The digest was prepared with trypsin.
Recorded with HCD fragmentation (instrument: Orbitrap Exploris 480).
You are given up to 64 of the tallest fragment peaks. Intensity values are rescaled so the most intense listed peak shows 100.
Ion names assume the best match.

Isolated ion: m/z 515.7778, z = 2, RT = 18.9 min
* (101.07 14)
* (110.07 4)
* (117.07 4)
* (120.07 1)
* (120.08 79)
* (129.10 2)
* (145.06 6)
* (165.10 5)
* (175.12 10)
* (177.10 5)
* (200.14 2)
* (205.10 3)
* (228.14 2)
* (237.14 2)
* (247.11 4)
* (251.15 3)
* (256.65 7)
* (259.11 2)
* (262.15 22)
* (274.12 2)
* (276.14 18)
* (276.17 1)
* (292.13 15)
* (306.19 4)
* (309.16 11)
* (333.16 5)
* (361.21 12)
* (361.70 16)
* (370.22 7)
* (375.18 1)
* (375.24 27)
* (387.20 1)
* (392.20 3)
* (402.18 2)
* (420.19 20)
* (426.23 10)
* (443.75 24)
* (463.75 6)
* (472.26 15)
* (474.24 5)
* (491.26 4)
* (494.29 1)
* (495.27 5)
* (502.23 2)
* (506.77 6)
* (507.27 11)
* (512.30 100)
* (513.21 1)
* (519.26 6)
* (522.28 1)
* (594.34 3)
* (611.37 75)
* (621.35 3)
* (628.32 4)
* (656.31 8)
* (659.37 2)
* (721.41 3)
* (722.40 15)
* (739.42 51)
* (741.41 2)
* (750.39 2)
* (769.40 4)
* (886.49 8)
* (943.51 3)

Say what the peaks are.
101.07 imm. Q
110.07 imm. H
117.07 a2
120.08 imm. F
145.06 b2
175.12 y1
177.10 internal GF-CO
200.14 internal QV-CO
205.10 internal GF
228.14 internal QV
237.14 internal VH
251.15 internal HL
256.65 y4(2+)
262.15 y2
274.12 b3-H2O
276.14 internal FQ
292.13 b3
306.19 y5(2+)
333.16 internal GFQ
361.21 y6-H2O(2+)
361.70 y6-NH3(2+)
370.22 y6(2+)
375.24 y3
392.20 a4
402.18 b4-H2O
420.19 b4
443.75 y7(2+)
463.75 y8-NH3(2+)
472.26 y8(2+)
491.26 a5
494.29 y4-H2O
495.27 y4-NH3
502.23 b5-NH3
506.77 precursor-H2O(2+)
507.27 precursor-NH3(2+)
512.30 y4
519.26 b5
594.34 y5-NH3
611.37 y5
628.32 a6
656.31 b6
721.41 y6-H2O
722.40 y6-NH3
739.42 y6
741.41 a7
769.40 b7
886.49 y7
943.51 y8

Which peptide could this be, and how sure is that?
SGFQVHLSR (confidence 99%)

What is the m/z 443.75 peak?
The annotation at m/z 443.75 is y7(2+), which stands for the last 7 residues (FQVHLSR), charge 2+.